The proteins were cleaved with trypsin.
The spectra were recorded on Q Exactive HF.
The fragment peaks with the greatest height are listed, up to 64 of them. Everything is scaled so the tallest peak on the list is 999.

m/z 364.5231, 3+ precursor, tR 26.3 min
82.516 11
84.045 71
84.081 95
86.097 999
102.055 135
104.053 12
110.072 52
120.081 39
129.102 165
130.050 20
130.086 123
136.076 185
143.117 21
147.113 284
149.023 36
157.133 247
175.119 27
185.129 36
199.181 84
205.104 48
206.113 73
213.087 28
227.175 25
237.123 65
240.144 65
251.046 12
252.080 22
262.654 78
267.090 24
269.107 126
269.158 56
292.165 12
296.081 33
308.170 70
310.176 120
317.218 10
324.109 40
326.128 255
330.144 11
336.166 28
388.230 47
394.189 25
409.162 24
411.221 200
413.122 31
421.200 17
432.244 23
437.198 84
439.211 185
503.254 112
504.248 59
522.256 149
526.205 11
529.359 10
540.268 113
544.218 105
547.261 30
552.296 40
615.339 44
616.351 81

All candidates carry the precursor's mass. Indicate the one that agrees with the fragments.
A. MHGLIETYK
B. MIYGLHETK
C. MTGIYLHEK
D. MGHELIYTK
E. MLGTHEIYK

Candidate A. Count the b and y ions that match: 9 for A, 1 for B, 1 for C, 5 for D and 4 for E.

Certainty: 99%
Peaks accounted for:
86.097  imm. L/I
147.113  y1
326.128  b3
411.221  y3
439.211  b4
136.076  imm. Y
129.102  y1-H2O
522.256  y4-H2O
102.055  imm. E
269.107  b2
130.086  y1-NH3
310.176  y2
540.268  y4
84.081  imm. K-NH3
199.181  LI-CO internal
206.113  y3^2+
84.045  imm. E-H2O
308.170  HGL internal
110.072  imm. H
552.296  b5
227.175  LI internal
421.200  b4-H2O
292.165  y2-H2O
104.053  imm. M